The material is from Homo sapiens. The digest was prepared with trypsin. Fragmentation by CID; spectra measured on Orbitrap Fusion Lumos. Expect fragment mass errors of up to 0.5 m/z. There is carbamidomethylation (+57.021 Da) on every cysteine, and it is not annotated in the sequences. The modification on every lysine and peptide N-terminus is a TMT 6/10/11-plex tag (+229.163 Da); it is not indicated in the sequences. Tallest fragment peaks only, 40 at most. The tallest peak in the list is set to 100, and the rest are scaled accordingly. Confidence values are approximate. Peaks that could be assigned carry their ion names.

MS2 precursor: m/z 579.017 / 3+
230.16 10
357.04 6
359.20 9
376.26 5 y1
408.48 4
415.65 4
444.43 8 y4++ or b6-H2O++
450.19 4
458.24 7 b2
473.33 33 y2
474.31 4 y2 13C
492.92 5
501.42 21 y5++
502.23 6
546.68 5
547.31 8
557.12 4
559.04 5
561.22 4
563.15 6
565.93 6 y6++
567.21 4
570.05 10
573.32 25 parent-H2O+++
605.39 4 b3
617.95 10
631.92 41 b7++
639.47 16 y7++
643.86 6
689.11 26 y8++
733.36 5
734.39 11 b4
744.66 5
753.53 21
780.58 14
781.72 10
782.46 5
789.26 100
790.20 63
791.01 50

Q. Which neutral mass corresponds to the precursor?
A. Applying (m/z − 1.00728) × 3 yields 1734.029 Da.

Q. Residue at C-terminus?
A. Lysine [K].

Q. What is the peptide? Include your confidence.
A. EVFENGKPK
Assignment confidence: 0.99

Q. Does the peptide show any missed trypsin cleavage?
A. None were missed.

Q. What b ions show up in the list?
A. b2, b3, b4 and b7.

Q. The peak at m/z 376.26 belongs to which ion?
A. At m/z 376.26: y1, corresponding to the last residue (K), charge 1+.

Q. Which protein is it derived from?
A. Serine/threonine-protein phosphatase 2B catalytic subunit gamma isoform (PPP3CC, P48454), residues 30 to 38.